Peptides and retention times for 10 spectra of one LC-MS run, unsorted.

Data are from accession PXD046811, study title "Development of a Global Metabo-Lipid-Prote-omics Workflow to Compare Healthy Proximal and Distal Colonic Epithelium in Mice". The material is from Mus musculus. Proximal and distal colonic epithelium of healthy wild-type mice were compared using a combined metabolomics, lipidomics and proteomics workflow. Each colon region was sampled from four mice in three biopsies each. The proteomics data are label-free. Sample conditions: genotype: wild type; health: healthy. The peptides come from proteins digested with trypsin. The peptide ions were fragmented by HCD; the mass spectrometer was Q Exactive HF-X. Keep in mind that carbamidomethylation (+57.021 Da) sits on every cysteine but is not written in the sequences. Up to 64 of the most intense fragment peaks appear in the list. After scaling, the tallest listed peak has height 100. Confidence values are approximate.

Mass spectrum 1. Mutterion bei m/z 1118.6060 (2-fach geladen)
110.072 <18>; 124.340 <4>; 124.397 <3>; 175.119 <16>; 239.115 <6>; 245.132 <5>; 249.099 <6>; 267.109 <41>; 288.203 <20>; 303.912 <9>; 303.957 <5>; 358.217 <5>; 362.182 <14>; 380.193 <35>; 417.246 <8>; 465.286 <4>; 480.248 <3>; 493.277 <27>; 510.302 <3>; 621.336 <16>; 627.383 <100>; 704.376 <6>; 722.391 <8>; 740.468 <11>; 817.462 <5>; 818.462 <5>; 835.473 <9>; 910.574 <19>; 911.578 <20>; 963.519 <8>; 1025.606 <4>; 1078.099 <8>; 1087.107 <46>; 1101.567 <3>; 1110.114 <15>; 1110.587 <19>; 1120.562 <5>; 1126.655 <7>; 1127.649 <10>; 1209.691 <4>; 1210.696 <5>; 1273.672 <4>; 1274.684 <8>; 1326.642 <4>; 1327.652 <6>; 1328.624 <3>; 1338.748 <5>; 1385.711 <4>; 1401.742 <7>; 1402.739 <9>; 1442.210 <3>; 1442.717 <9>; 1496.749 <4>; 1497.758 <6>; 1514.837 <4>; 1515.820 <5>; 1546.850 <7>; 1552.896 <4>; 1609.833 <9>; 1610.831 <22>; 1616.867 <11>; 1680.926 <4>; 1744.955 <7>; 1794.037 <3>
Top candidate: HEIIQTLQM(ox)TDGLIPLEIR
Match confidence: 99%
Interpreted peaks: y1 at 175.119, y2 at 288.203, y3 at 417.246, y5 at 627.383, y6 at 740.468, y8 at 910.574, y9 at 1025.606, y10 at 1126.655, y11 at 1273.672, y12 at 1401.742, y13 at 1514.837, b2 at 267.109, b3 at 380.193, b4 at 493.277, b5 at 621.336, b6 at 722.391, b7 at 835.473, b8 at 963.519, b11 at 1326.642, b13 at 1496.749, b14 at 1609.833, y11-CH4SO at 1209.691, b2-H2O at 249.099, b3-H2O at 362.182, b6-H2O at 704.376, b7-H2O at 817.462, a2 at 239.115, imm H at 110.072, b7-H2O 13C at 818.462, y8 13C at 911.578, y11-CH4SO 13C at 1210.696, b11 13C at 1327.652, y12 13C at 1402.739
RT (min): 103.4

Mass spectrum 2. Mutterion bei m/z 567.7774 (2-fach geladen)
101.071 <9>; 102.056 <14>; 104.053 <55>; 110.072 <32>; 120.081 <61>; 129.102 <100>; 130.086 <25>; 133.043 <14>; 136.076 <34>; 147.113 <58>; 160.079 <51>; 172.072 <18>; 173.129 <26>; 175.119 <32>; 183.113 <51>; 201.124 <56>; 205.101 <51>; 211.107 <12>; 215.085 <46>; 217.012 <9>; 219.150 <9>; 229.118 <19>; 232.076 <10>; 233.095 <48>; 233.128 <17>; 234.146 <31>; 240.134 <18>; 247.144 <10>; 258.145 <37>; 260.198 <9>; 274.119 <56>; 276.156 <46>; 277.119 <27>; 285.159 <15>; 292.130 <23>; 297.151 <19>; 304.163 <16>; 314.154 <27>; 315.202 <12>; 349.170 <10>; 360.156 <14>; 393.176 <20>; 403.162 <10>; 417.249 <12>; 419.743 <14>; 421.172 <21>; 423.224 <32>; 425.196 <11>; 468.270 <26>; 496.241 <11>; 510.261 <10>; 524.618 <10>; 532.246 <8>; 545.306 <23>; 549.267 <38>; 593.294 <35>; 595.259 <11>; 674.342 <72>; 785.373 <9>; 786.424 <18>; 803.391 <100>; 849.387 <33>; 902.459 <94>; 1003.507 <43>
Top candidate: MTVEEQLER
Match confidence: 99%
Interpreted peaks: y1 at 175.119, y2 at 304.163, y3 at 417.249, y4 at 545.306, y5 at 674.342, y6 at 803.391, y7 at 902.459, y8 at 1003.507, b2 at 233.095, y6-H2O at 785.373, b2-H2O at 215.085, b3-H2O at 314.154, a2 at 205.101, imm Q at 101.071, imm E at 102.056, imm M at 104.053
RT (min): 54.3

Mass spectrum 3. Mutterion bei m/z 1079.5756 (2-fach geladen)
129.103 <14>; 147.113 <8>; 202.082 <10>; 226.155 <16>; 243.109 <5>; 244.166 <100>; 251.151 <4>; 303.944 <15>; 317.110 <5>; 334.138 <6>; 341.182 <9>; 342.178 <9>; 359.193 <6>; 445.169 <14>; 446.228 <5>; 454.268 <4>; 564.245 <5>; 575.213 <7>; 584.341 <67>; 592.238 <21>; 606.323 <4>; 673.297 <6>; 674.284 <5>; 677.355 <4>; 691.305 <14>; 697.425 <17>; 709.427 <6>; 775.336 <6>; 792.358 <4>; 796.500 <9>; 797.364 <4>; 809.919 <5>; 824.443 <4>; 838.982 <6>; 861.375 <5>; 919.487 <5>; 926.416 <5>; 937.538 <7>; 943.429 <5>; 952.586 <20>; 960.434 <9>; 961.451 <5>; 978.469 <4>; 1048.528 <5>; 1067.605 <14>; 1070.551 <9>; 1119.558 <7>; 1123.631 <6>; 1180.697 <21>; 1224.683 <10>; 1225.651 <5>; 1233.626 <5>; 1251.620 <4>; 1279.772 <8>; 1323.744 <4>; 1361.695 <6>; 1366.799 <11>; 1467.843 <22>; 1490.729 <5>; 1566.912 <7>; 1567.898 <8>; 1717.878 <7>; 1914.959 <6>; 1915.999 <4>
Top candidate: NSDQFVTSVLDGVVLPKDPK
Match confidence: 99%
Interpreted peaks: y1 at 147.113, y2 at 244.166, y3 at 359.193, y5 at 584.341, y6 at 697.425, y7 at 796.500, y9 at 952.586, y10 at 1067.605, y11 at 1180.697, y12 at 1279.772, y13 at 1366.799, y14 at 1467.843, y15 at 1566.912, b2 at 202.082, b3 at 317.110, b4 at 445.169, b5 at 592.238, b6 at 691.305, b7 at 792.358, y1-H2O at 129.103, y2-H2O at 226.155, y3-H2O at 341.182, b5-NH3 at 575.213, b6-H2O at 673.297, b6-NH3 at 674.284, b7-NH3 at 775.336, b8-H2O at 861.375, b9-H2O at 960.434, a5 at 564.245, internal-LPKD at 454.268
RT (min): 103.1

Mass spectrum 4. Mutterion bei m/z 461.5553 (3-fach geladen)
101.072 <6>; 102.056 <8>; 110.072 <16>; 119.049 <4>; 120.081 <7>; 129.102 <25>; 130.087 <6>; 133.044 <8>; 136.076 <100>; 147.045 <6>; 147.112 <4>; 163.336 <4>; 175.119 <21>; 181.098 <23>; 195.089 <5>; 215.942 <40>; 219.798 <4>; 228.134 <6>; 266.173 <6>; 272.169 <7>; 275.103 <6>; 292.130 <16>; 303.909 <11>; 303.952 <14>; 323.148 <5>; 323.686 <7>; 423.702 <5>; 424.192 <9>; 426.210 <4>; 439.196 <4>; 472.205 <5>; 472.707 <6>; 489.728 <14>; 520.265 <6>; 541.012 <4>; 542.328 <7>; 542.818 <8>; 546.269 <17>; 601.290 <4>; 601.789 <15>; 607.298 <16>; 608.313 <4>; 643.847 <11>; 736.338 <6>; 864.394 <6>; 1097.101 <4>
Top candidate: YQLNQESCGKR
Match confidence: 99%
Interpreted peaks: y1 at 175.119, y4 at 520.265, y5 at 607.298, y6 at 736.338, y7 at 864.394, y8++ at 489.728, y9++ at 546.269, b2 at 292.130, y7-H2O++ at 423.702, y7-NH3++ at 424.192, y10-H2O++ at 601.290, y10-NH3++ at 601.789, b2-NH3 at 275.103, internal-LN at 228.134, imm Q at 101.072, imm E at 102.056, imm C(cam) at 133.044, imm Y at 136.076
RT (min): 30.2

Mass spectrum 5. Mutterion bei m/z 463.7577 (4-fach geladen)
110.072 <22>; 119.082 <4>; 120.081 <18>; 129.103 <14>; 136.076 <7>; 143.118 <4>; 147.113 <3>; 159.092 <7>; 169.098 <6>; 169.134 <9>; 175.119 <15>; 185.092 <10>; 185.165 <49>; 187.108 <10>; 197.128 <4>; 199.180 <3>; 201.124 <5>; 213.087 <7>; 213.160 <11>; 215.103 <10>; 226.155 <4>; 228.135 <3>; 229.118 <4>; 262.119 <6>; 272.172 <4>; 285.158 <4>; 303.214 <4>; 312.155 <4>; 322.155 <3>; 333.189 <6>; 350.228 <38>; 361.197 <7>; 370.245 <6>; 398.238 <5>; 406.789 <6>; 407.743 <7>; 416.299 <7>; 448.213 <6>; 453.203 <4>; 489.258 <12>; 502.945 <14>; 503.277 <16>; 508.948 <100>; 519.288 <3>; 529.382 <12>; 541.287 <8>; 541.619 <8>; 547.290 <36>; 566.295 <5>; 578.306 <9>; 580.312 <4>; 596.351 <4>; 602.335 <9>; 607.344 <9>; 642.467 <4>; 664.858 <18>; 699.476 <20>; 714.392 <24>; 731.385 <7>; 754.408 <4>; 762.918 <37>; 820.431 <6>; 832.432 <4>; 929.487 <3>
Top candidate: LVDPVDRKPTEIQWR
Match confidence: 99%
Interpreted peaks: y1 at 175.119, y2 at 361.197, y3 at 489.258, y5 at 731.385, y6 at 832.432, y7 at 929.487, y9++ at 607.344, y10++ at 664.858, y11++ at 714.392, y12++ at 762.918, y12+++ at 508.948, y13++ at 820.431, y13+++ at 547.290, y14+++ at 580.312, b2 at 213.160, y12-NH3++ at 754.408, a2 at 185.165, internal-PV-CO at 169.134, internal-DP-CO at 185.092, internal-VD-CO at 187.108, internal-PV at 197.128, internal-DP at 213.087, internal-VD at 215.103, internal-KP at 226.155, internal-VDP at 312.155, internal-PVDRK at 596.351, imm W at 159.092
RT (min): 64.9

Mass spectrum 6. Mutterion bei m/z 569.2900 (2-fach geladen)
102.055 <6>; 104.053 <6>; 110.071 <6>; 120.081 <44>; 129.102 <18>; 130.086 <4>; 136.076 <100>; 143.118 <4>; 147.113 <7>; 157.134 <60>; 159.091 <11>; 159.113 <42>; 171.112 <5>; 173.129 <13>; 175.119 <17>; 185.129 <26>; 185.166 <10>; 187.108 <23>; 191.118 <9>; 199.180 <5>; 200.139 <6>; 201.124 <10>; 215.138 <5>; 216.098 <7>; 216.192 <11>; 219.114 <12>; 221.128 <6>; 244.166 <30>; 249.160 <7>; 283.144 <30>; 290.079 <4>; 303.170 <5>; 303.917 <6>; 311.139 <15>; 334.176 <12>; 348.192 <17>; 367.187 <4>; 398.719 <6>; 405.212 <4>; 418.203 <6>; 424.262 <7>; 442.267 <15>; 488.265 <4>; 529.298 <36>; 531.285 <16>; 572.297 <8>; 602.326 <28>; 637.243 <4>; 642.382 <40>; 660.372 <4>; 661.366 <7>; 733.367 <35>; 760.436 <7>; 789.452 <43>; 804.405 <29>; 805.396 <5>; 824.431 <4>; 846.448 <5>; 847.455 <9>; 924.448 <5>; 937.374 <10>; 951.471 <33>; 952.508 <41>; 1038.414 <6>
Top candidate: SVFAMALQDR
Match confidence: 99%
Interpreted peaks: y1 at 175.119, y3 at 418.203, y4 at 531.285, y5 at 602.326, y6 at 733.367, y6++ at 367.187, y7 at 804.405, y8 at 951.471, b2 at 187.108, b3 at 334.176, b4 at 405.212, a2 at 159.113, imm M at 104.053, imm F at 120.081
Looks chimeric with: ALYFISPTPK, charge 2, m/z 568.82; its peaks: y1 at 147.113, b2 at 185.129, y2 at 244.166, b3 at 348.192, y4 at 442.267, y5 at 529.298, y6 at 642.382, y7 at 789.452, y8 at 952.508
RT (min): 79.1

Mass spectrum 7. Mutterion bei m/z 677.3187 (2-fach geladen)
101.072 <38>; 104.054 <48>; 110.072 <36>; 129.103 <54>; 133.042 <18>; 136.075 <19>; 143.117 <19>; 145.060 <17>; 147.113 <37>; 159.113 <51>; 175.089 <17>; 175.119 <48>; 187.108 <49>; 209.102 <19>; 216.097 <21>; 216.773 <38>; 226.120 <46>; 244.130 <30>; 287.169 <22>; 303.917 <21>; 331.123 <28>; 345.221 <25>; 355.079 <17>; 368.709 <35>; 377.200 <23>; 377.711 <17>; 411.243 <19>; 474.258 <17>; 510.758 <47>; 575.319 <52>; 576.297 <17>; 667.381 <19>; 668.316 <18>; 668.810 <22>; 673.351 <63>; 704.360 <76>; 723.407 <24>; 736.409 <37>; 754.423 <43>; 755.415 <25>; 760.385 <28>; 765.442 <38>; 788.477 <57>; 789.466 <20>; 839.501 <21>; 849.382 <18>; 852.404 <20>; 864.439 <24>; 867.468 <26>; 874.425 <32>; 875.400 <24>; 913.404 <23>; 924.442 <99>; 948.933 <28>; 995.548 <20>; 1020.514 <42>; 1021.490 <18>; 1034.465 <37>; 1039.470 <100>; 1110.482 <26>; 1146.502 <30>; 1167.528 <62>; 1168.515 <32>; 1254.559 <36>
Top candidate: VSGADGYETEGIR
Match confidence: 99%
Interpreted peaks: y1 at 175.119, y3 at 345.221, y5 at 575.319, y6 at 704.360, y8 at 924.442, y9 at 1039.470, y11 at 1167.528, y12 at 1254.559, b2 at 187.108, b3 at 244.130, b3-H2O at 226.120, a2 at 159.113, p-H2O++ at 668.316, p-NH3++ at 668.810, internal-SGA at 216.097, internal-SGAD at 331.123, imm Y at 136.075
RT (min): 46.9

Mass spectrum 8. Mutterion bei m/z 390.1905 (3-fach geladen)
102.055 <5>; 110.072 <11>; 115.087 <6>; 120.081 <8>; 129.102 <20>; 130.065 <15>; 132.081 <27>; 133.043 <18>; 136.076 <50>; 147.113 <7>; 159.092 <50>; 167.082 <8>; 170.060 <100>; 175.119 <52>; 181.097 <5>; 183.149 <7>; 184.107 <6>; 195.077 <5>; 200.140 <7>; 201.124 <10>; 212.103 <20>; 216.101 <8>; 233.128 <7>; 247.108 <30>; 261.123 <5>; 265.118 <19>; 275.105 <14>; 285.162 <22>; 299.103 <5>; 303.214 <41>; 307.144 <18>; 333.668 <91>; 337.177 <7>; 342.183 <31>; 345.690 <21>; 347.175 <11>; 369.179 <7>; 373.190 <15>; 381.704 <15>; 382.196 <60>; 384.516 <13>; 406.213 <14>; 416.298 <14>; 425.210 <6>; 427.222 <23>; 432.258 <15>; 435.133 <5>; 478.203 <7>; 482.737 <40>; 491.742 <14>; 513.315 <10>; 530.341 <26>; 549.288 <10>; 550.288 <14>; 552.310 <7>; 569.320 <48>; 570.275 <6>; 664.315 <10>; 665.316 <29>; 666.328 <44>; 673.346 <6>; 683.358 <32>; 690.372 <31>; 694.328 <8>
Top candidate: WEYCNLKR
Match confidence: 99%
Interpreted peaks: y1 at 175.119, y2 at 303.214, y3 at 416.298, y4 at 530.341, y5 at 690.372, y5++ at 345.690, y6++ at 427.222, y7++ at 491.742, y3-NH3++ at 200.140, y4-NH3 at 513.315, y5-NH3 at 673.346, y5-NH3++ at 337.177, y7-H2O++ at 482.737, p-NH3+++ at 384.516, imm E at 102.055, imm C(cam) at 133.043, imm Y at 136.076, imm W at 159.092
RT (min): 46.9

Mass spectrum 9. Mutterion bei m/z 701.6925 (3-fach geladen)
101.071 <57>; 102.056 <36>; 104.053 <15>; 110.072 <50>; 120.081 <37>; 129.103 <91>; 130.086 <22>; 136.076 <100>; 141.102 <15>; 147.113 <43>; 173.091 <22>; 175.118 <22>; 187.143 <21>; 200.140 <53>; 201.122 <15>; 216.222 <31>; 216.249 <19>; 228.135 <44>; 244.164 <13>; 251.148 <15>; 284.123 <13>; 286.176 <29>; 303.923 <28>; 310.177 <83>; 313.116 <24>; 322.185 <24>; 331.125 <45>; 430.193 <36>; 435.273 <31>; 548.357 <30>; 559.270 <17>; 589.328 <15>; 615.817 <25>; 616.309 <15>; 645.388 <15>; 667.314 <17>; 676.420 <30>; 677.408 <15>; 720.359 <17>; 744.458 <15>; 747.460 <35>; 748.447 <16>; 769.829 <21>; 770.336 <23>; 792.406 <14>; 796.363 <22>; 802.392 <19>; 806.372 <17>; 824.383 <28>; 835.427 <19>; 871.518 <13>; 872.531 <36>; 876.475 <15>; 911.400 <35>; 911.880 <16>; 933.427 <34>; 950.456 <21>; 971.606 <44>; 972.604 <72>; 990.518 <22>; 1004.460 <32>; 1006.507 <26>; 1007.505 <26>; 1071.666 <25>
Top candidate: KFVDVMTEYNEAQILFR
Match confidence: 99%
Interpreted peaks: y1 at 175.118, y2 at 322.185, y3 at 435.273, y4 at 548.357, y5 at 676.420, y6 at 747.460, y8 at 990.518, b5 at 589.328, b8 at 950.456, b8-NH3 at 933.427, imm Q at 101.071, imm E at 102.056, imm M at 104.053, imm F at 120.081, imm Y at 136.076
RT (min): 103.2

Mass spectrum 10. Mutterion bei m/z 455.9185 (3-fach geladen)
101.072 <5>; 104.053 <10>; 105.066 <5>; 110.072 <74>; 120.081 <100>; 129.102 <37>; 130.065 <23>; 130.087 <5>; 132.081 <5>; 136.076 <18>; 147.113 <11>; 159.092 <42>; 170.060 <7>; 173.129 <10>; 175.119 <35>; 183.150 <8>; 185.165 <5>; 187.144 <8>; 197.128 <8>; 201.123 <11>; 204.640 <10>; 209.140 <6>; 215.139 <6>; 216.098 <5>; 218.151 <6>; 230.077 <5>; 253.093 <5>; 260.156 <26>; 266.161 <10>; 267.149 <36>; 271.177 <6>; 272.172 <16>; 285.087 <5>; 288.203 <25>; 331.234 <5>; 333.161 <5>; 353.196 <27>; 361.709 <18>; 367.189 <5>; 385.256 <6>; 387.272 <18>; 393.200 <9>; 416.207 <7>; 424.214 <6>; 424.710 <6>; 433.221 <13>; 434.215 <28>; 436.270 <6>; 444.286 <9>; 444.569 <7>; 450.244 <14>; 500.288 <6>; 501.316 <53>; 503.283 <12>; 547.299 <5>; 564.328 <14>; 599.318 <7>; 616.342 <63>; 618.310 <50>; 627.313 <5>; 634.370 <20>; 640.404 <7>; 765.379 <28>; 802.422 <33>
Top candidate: HKGLQWDNVLR
Match confidence: 98%
Interpreted peaks: y1 at 175.119, y2 at 288.203, y3 at 387.272, y4 at 501.316, y5 at 616.342, y6 at 802.422, b2 at 266.161, b4 at 436.270, b5 at 564.328, b7++ at 433.221, y2-NH3 at 271.177, y5-NH3 at 599.318, y6-NH3++ at 393.200, b5-NH3 at 547.299, b6-NH3++ at 367.189, b7-H2O++ at 424.214, b7-NH3++ at 424.710, p-NH3+++ at 450.244, internal-DN at 230.077, imm Q at 101.072, imm H at 110.072, imm W at 159.092
Looks chimeric with: FFDGDLAK, charge 2, m/z 456.73; its peaks: y1 at 147.113, y2 at 218.151, y3 at 331.234, y5 at 503.283, y6 at 618.310, y7 at 765.379
RT (min): 61.9